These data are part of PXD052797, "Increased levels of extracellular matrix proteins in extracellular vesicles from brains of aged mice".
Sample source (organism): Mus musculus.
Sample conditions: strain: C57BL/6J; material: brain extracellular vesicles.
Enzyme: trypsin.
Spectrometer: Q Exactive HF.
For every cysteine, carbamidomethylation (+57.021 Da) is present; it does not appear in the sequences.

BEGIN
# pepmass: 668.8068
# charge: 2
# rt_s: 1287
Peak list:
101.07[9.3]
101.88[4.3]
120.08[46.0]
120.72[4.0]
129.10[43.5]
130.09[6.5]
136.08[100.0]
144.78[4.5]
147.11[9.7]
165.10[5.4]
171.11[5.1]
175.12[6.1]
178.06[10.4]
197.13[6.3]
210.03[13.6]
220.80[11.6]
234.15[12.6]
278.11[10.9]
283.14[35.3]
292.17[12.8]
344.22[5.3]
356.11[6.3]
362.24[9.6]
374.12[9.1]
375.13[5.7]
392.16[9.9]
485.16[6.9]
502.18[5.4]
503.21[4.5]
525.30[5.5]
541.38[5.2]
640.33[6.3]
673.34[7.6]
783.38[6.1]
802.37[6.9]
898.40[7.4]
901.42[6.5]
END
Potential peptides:
* YFQDEEYKSK (high, 99%)
Mods: none
Chemical formula: C61H85N13O21
Monoisotopic mass: 1335.5983 Da
Mass error: +0.6 ppm
Explained intensity: 65%
Cleavages seen: 6 of 9
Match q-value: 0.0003
Protein: Synaptic vesicle glycoprotein 2B (Sv2b, Q8BG39)
Location: 417-426
Taxon: Mus musculus
Measured neutral mass: 1335.599 Da
Order not fixed by the main ion series: Y1-Q3
Matched peaks:
147.11	y1
234.15	y2
362.24	y3
525.30	y4
783.38	y6
898.40	y7
129.10	y1-H2O
130.09	y1-NH3
283.14	a2
356.11	internal DEE-H2O
374.12	internal DEE
101.07	Q immonium
120.08	F immonium
136.08	Y immonium